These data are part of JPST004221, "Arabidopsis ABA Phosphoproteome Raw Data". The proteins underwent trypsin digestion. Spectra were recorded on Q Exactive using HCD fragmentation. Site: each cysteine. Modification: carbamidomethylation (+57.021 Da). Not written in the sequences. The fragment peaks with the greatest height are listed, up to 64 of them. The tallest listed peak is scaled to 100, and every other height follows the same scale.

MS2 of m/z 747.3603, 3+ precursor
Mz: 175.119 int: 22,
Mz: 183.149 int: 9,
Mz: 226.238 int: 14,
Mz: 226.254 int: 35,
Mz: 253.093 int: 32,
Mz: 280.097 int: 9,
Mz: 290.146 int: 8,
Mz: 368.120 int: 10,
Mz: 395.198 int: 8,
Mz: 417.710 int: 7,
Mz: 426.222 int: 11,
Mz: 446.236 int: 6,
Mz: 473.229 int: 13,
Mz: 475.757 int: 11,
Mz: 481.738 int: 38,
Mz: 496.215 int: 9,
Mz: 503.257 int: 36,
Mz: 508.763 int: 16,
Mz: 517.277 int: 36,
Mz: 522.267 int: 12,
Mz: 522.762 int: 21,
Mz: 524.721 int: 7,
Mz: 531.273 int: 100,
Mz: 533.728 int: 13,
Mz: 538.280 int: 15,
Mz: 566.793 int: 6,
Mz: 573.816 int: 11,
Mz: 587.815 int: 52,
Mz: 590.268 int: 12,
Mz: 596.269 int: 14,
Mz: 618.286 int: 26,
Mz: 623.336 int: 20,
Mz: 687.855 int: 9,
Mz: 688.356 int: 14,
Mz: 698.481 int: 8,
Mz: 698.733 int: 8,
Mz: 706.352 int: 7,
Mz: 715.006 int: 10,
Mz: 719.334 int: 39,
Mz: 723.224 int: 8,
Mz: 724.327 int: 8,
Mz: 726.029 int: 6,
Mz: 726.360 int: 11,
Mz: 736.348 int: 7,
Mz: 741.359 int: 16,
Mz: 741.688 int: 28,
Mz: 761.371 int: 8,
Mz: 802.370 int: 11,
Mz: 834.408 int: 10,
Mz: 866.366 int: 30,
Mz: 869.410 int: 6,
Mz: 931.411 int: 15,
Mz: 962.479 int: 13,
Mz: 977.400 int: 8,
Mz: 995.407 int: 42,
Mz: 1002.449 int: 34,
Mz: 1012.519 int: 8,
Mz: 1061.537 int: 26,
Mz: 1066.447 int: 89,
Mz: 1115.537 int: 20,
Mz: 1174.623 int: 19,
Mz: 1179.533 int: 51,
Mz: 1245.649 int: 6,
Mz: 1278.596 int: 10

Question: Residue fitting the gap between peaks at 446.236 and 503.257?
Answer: For a gap of 57.021, the match is glycine (G), with residue mass 57.021.

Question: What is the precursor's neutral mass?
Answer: A neutral mass of 2239.059 Da follows from (m/z − 1.00728) × 3.

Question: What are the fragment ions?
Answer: 175.119 (y1 +R), 290.146 (y2 +D), 446.236 (y4 +GV), 503.257 (y5 +G), 618.286 (y6 +D), 719.334 (y7 +T), 866.366 (y8 +M[Oxidation]), 995.407 (y9 +E), 1066.447 (y10 +A), 533.728 (y10++), 1179.533 (y11 +I), 590.268 (y11++), 1278.596 (y12 +V), 253.093 (b2 +DH), 368.120 (b3 +D), 496.215 (b4 +K), 706.352 (b6 +PI), 834.408 (b7 +Q), 417.710 (b7++), 962.479 (b8 +Q), 481.738 (b8++), 1061.537 (b9 +V), 531.273 (b9++), 1174.623 (b10 +I), 587.815 (b10++), 1245.649 (b11 +A), 623.336 (b11++), 687.855 (b12++ +E), 761.371 (b13++ +M[Oxidation]), 869.410 (b15++ +TD), 802.370 (y8-CH4SO), 931.411 (y9-CH4SO), 977.400 (y9-H2O), 1002.449 (y10-CH4SO), 524.721 (y10-H2O++), 1115.537 (y11-CH4SO), 473.229 (b8-NH3++), 522.267 (b9-H2O++), 522.762 (b9-NH3++), 726.029 (p-CH4SO+++), 741.359 (p-H2O+++), 741.688 (p-NH3+++), 688.356 (b12++ isotope), 726.360 (p-CH4SO+++ isotope)

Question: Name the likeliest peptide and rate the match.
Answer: DHDKPIQQVIAEM[Oxidation]TDGGVDR
How sure: very strong

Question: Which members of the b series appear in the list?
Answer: b2, b3, b4, b6, b7, b8, b9, b10, b11, b12, b13 and b15.